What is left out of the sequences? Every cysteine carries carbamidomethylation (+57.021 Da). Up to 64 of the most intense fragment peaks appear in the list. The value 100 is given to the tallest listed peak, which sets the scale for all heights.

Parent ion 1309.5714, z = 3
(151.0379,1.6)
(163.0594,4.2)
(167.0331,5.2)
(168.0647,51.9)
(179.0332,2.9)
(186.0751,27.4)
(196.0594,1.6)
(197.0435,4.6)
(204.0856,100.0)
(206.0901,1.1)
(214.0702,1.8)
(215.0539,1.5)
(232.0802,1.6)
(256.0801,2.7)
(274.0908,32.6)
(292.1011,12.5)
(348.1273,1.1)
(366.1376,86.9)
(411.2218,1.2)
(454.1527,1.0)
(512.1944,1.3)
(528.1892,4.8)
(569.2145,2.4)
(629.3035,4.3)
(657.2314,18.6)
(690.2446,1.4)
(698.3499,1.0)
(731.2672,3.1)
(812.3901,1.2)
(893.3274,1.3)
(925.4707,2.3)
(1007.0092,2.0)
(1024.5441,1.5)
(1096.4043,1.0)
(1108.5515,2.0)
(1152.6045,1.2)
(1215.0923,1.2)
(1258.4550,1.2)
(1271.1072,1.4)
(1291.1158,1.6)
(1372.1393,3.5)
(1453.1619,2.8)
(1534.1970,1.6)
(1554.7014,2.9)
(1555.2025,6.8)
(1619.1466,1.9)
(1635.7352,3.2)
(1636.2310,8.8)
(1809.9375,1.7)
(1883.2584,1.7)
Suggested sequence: LNDTTLQVLNTWYTK carrying about 2117 Da of N-glycan of unsettled composition - 0.90
Neutral mass: 3925.692 Da
Marked peaks:
  411.2218 y3
  698.3499 y5
  812.3901 y6
  925.4707 y7
  1024.5441 y8
  1152.6045 y9
  168.0647 HexNAc-2H2O
  186.0751 HexNAc-H2O
  204.0856 HexNAc
  274.0908 NeuAc-H2O
  292.1011 NeuAc
  366.1376 HexHexNAc
  528.1892 Hex2HexNAc
  657.2314 HexHexNAcNeuAc
  1007.0092 Y1++
  1108.5515 Y2++
  1809.9375 Y0

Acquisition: Protease used: trypsin. The spectra were recorded with HCD fragmentation.